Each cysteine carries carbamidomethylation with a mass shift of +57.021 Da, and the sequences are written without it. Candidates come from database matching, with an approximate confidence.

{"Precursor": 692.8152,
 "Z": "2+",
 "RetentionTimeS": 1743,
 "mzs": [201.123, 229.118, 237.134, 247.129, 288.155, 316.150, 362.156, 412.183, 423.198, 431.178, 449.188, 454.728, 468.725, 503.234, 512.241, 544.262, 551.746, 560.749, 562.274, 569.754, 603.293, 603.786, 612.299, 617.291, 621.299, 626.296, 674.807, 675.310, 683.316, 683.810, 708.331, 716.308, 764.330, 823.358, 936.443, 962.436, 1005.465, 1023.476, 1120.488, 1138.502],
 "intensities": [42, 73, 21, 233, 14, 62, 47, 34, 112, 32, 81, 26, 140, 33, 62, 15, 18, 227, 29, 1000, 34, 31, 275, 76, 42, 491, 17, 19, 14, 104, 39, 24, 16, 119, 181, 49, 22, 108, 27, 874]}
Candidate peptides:
* VHGEPTSDLSDID (99%)
Modifications: none; Bond coverage: 9 of 12; Precursor neutral mass: 1383.616 Da; Residues the ladder does not order: V1-H2, G3-E4, P5-T6
Fragment matches: 201.123 internal LS, 229.118 y2-H2O, 237.134 b2, 247.129 y2, 316.150 internal SDL, 362.156 y3, 412.183 b8^2, 423.198 b4, 431.178 y4-H2O, 449.188 y4, 468.725 b9^2, 503.234 b10-H2O^2, 512.241 b10^2, 544.262 y5-H2O, 560.749 b11-H2O^2, 562.274 y5, 569.754 b11^2, 603.293 b6-H2O, 617.291 b12-H2O^2, 621.299 b6, 626.296 b12^2, 683.810 prec-H2O^2, 708.331 b7, 764.330 y7, 823.358 b8, 936.443 b9, 962.436 y9, 1005.465 b10-H2O, 1023.476 b10, 1120.488 b11-H2O, 1138.502 b11

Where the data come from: Recorded for this sample: run type: standard. The technique used to fragment the peptides was HCD. These are synthetic peptides, not a digest.